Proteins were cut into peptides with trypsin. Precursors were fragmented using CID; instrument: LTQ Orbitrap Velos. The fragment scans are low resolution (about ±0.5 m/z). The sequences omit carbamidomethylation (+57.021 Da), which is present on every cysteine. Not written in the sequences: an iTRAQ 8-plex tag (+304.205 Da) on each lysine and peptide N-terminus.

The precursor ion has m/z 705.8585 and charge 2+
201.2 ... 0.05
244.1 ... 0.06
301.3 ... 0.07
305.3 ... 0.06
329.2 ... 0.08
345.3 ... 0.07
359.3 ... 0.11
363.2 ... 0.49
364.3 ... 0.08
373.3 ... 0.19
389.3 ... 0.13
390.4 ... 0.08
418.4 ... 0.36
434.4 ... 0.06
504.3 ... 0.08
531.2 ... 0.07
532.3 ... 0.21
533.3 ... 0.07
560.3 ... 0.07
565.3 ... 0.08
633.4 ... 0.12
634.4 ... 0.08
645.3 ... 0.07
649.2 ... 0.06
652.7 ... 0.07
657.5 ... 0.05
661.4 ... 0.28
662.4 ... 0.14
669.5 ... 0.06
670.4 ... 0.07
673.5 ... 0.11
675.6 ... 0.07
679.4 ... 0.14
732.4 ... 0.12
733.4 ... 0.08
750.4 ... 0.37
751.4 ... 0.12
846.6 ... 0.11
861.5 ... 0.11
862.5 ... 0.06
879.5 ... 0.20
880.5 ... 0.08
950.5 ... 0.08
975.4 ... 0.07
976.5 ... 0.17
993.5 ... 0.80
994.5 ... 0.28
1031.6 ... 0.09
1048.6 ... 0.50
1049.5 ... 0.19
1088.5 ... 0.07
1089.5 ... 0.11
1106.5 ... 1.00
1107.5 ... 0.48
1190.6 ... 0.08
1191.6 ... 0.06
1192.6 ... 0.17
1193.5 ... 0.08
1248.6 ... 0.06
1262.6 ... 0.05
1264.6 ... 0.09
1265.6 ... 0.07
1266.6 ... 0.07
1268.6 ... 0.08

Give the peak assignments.
363.2 y3+ +TSR, 565.3 y5+ +SD, 679.4 y6+ +N, 750.4 y7+ +A, 879.5 y8+ +E, 993.5 y9+ +N, 418.4 b1+ +L, 532.3 b2+ +N, 732.4 b4+ +EA, 846.6 b5+ +N, 1048.6 b7+ +SD, 244.1 y2-H2O+, 345.3 y3-H2O+, 861.5 y8-H2O+, 975.4 y9-H2O+, 976.5 y9-NH3+, 1031.6 b7-NH3+, 504.3 a2+, 633.4 a3+, 661.4 b3+ or y6-H2O+, 364.3 y3+ isotope, 533.3 b2+ isotope, 751.4 y7+ isotope, 880.5 y8+ isotope, 994.5 y9+ isotope, 1049.5 b7+ isotope

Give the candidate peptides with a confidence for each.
{"LNEANSDTSR": "confident"}

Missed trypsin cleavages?
No.

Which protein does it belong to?
Ran-binding protein 3 (Ranbp3, A0A8I5ZVI9, Rattus norvegicus), residues 364 to 373 (shared; other genes: 1).

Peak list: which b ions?
b1, b2, b4, b5 and b7.

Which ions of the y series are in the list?
y3, y5, y6, y7, y8 and y9.